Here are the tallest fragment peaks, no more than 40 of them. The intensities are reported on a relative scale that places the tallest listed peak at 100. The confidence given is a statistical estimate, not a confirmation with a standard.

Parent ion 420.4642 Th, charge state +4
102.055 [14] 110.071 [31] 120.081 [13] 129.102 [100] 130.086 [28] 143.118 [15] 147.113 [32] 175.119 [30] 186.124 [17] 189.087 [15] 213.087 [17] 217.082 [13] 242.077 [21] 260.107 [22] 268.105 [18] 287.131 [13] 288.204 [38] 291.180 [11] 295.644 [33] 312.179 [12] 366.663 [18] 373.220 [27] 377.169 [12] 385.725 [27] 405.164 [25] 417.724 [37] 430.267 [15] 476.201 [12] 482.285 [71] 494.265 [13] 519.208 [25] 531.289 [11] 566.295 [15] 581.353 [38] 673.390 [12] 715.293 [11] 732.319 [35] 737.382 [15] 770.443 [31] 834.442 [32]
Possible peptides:
1. [Acetyl]-SHHN[Deamidated]VGGLPDKM[Oxidation]SLK, probability 0.80
2. [Acetyl]-SHHNVGGLPDKM[Oxidation]SLK via the M+1 peak, probability 0.10
The extra dalton could be deamidation or an isotope peak.
Observed mass: 1677.828 Da
Marked peaks (first sequence):
102.055 [14][a1] 110.071 [31][imm(H)] 120.081 [13][unassigned] 129.102 [100][y1-H2O] 130.086 [28][y1-NH3] 143.118 [15][unassigned] 147.113 [32][y1] 175.119 [30][unassigned] 186.124 [17][unassigned] 189.087 [15][unassigned] 213.087 [17][unassigned] 217.082 [13][unassigned] 242.077 [21][unassigned] 260.107 [22][b4++] 268.105 [18][unassigned] 287.131 [13][unassigned] 288.204 [38][unassigned] 291.180 [11][unassigned] 295.644 [33][unassigned] 312.179 [12][unassigned] 366.663 [18][b7++] 373.220 [27][unassigned] 377.169 [12][unassigned] 385.725 [27][y7-CH4SO++] 405.164 [25][unassigned] 417.724 [37][y7++] 430.267 [15][y4-CH4SO] 476.201 [12][unassigned] 482.285 [71][unassigned] 494.265 [13][y4] 519.208 [25][b4] 531.289 [11][y10++] 566.295 [15][unassigned] 581.353 [38][unassigned] 673.390 [12][y6-CH4SO] 715.293 [11][b7-NH3] 732.319 [35][b7] 737.382 [15][y6] 770.443 [31][y7-CH4SO] 834.442 [32][y7]

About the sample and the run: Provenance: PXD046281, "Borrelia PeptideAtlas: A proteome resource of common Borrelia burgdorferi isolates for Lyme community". This one is from Borreliella burgdorferi. The sample: run type: fraction series; strain: B31-5A4; extract: total proteome, high pH reversed-phase fractionation; fraction: fraction 7.